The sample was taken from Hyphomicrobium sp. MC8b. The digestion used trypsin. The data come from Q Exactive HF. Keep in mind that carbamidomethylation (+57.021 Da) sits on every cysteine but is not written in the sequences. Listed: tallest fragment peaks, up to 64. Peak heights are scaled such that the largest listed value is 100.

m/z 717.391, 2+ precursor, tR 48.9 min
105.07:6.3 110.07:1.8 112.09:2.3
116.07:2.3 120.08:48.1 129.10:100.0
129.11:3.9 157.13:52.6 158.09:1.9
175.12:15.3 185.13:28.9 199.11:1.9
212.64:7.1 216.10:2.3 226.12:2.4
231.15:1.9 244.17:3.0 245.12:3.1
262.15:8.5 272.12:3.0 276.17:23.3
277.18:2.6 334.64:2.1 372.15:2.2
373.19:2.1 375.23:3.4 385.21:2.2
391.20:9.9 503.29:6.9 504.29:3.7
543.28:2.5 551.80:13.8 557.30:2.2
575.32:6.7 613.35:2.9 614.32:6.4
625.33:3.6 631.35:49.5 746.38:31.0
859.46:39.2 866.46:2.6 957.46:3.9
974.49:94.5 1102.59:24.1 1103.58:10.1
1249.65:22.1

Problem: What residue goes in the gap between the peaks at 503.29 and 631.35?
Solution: The spacing comes out at 128.06. That corresponds to glutamine (Q), residue mass 128.06.

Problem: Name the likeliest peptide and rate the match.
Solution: AIFKDIDQQLSR
P(correct): 99%

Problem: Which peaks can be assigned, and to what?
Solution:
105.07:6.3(none) 110.07:1.8(none) 112.09:2.3(imm(R-NH3))
116.07:2.3(none) 120.08:48.1(imm(F)) 129.10:100.0(none)
129.11:3.9(imm(R)) 157.13:52.6(a2) 158.09:1.9(y1-NH3)
175.12:15.3(y1) 185.13:28.9(b2) 199.11:1.9(none)
212.64:7.1(none) 216.10:2.3(none) 226.12:2.4(none)
231.15:1.9(none) 244.17:3.0(none) 245.12:3.1(y2-NH3)
262.15:8.5(y2) 272.12:3.0(none) 276.17:23.3(FK internal)
277.18:2.6(none) 334.64:2.1(none) 372.15:2.2(DQQ internal)
373.19:2.1(none) 375.23:3.4(y3) 385.21:2.2(none)
391.20:9.9(FKD internal) 503.29:6.9(y4) 504.29:3.7(none)
543.28:2.5(y9-NH3++) 551.80:13.8(y9++) 557.30:2.2(b5-H2O)
575.32:6.7(b5) 613.35:2.9(none) 614.32:6.4(y5-NH3)
625.33:3.6(y10++) 631.35:49.5(y5) 746.38:31.0(y6)
859.46:39.2(y7) 866.46:2.6(none) 957.46:3.9(y8-NH3)
974.49:94.5(y8) 1102.59:24.1(y9) 1103.58:10.1(none)
1249.65:22.1(y10)

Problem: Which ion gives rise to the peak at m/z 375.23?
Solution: m/z 375.23 is due to y3, that is, the last 3 residues (LSR), charge 1+.

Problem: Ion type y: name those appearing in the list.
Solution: y1, y2, y3, y4, y5, y6, y7, y8, y9 and y10.